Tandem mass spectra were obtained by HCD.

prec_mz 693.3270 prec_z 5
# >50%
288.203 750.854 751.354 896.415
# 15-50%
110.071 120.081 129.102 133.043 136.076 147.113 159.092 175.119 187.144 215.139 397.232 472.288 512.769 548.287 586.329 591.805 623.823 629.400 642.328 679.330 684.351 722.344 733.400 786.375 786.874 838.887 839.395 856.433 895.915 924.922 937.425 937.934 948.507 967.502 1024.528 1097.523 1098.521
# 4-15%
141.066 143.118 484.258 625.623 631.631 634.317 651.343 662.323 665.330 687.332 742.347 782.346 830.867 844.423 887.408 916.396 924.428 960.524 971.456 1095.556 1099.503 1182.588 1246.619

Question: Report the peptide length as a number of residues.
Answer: The peptide is 32 residues long.

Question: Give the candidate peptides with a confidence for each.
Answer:
* LTEGLHGFHVHEFGDNTAGC(cam)TSAGPHFNPLSR [confident]

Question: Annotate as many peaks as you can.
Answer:
| m/z | ion |
|---|---|
| 175.119 | y1+ |
| 472.288 | y4+ |
| 586.329 | y5+ |
| 733.400 | y6+ |
| 967.502 | y8+ |
| 484.258 | y8++ |
| 1024.528 | y9+ |
| 512.769 | y9++ |
| 1095.556 | y10+ |
| 548.287 | y10++ |
| 1182.588 | y11+ |
| 591.805 | y11++ |
| 642.328 | y12++ |
| 722.344 | y13++ |
| 750.854 | y14++ |
| 786.375 | y15++ |
| 215.139 | b2+ |
| 651.343 | b6+ |
| 679.330 | b12++ |
| 838.887 | b15++ |
| 895.915 | b16++ |
| 742.347 | y14-NH3++ |
| 887.408 | b16-NH3++ |
| 937.425 | b17-H2O++ |
| 937.934 | b17-NH3++ |
| 187.144 | a2+ |
| 110.071 | imm. H |
| 120.081 | imm. F |
| 133.043 | imm. C(cam) |
| 751.354 | y14++ 13C |
| 786.874 | y15++ 13C |
| 896.415 | b16++ 13C |

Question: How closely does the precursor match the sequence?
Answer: The computed m/z is 693.3265; the error is therefore +0.8 ppm.

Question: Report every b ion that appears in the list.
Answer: b2, b6, b12, b15 and b16.

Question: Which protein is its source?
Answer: Superoxide dismutase [Cu-Zn] (SOD1, P00441), residues 39 to 70.